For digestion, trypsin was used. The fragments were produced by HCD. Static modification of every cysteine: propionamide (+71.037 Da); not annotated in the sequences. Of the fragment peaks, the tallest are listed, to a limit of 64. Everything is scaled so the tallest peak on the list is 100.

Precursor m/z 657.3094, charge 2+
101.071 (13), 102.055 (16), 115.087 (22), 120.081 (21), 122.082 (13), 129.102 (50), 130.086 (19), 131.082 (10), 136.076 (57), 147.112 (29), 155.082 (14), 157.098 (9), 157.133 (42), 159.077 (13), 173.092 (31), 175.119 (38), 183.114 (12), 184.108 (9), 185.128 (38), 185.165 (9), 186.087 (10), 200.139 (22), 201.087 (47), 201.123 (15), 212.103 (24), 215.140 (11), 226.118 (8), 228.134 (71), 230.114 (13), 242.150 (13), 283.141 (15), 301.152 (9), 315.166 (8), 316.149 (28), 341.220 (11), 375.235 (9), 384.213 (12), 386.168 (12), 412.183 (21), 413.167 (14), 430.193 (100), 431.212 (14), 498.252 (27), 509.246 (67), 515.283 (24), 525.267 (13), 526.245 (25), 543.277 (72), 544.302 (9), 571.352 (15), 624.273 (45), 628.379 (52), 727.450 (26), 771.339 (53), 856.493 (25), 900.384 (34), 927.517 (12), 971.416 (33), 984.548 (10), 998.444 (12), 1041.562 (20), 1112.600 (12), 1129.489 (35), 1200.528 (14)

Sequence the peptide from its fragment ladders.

Charge 2+ and m/z 657.3094 put the neutral mass of the precursor at 1312.604 Da.

Here is the y series, read from the C-terminus and starting from water plus a proton (19.018):
y1 175.119: +156.101 = R
y? 509.246: +334.127 = unidentified residues
y? 624.273: +115.027 = a mass that would fit D
y? 771.339: +147.066 = F
y? 900.384: +129.045 = E
y? 971.416: +71.032 = A
y? 1129.489: +158.073 = a gap (could be A + S, or G + T, in either order)
y? 1200.528: +71.039 = A
How far from the last y ion to MH+? 113.08 = L/I

b ladder from the N-terminus, baseline proton = 1.007:
b2 185.128: +184.121 = a gap (could be A + L/I, in either order)
b3 242.150: +57.022 = G
b? 543.277: +301.127 = unidentified residues

Between the cleavages of b 242.150 and y 971.416, by the precursor mass: 101.05 = T

The steps fix LAGTAEF[gap 115.027][gap 334.127]R, where a mass stands for residues that they leave open. I and L are not distinguished.

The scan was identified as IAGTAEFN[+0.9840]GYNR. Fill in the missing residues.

115.027 Da is N[+0.9840], whose residues add up to 115.027.
334.127 Da is GYN, whose residues add up to 334.128.
The whole peptide comes to 1312.605 Da, against 1312.604 measured.

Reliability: 0.98
Annotated peaks: {"immonium E": 102.055, "immonium F": 120.081, "immonium Y": 136.076, "a2": 157.133, "y1": 175.119, "b2": 185.128, "AGT-18 internal": 212.103, "AGT internal": 230.114, "b3": 242.150, "AGTA internal": 301.152, "y4": 509.246, "a6": 515.283, "b6-18": 525.267, "b6": 543.277, "y5": 624.273, "y6": 771.339, "y7": 900.384, "y8": 971.416, "y10": 1129.489, "y11": 1200.528}